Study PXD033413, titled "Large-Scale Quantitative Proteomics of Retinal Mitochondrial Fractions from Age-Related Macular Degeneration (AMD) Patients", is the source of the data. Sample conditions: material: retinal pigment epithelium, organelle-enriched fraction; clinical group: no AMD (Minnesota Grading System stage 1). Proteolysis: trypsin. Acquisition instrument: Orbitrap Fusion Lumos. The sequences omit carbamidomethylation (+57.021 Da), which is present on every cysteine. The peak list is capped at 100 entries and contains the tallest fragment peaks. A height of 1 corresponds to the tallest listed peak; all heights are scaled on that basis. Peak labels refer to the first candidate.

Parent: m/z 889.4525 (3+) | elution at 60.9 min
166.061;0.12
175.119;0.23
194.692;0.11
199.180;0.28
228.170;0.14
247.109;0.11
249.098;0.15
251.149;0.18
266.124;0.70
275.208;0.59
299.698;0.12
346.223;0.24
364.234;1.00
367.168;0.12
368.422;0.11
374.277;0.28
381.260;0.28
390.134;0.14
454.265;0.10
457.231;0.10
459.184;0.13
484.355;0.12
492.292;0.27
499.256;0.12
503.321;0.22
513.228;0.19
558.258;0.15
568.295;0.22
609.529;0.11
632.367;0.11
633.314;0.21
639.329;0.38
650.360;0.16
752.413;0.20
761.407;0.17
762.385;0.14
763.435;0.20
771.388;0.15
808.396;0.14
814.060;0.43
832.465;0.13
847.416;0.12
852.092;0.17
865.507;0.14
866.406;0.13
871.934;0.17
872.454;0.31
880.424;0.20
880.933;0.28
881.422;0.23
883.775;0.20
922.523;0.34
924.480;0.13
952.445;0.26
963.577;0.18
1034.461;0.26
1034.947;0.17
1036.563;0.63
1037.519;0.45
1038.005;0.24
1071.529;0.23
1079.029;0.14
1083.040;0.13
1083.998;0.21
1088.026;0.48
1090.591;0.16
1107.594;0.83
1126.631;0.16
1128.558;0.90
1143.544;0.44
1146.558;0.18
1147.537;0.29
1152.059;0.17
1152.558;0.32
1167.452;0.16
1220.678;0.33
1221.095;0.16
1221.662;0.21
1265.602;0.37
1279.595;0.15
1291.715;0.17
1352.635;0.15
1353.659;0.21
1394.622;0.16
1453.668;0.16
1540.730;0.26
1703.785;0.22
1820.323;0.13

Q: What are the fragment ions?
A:
  275.208 y2 +KK
  374.277 y3 +V
  503.321 y4 +E
  632.367 y5 +E
  761.407 y6 +E
  924.480 y7 +Y
  1071.529 y8 +F
  1128.558 y9 +G
  1265.602 y10 +H
  633.314 y10 2+
  1352.635 y11 +S
  1453.668 y12 +T
  1540.730 y13 +S
  1703.785 y14 +Y
  952.445 y16 2+ +SL
  1037.519 y18 2+ +GL
  1088.026 y19 2+ +T
  1152.059 y20 2+ +Q
  814.060 y21 3+ +H
  364.234 b3 +LLH
  492.292 b4 +Q
  650.360 b6 +TG
  763.435 b7 +L
  963.577 b9 +SL
  1126.631 b10 +Y
  871.934 b16 2+
  1079.029 y19-H2O 2+
  1143.544 y20-NH3 2+
  346.223 b3-H2O
  832.465 b8-H2O
  199.180 a2
  883.775 parent-NH3 3+
  228.170 internal-VK
  251.149 internal-LH
  266.124 internal-HQ
  1152.558 y20 2+ M+1

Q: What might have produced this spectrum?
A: LLHQTGLSLYSTSHGFYEEEVKK (confidence 0.99)
Probably mixed in: VDSANALANGLIAGGHAAR (2+, m/z 889.47): y1 175.119, y6 568.295, y7 639.329, y8 752.413, y10 922.523, y11 1036.563, y12 1107.594, y13 1220.678, y14 1291.715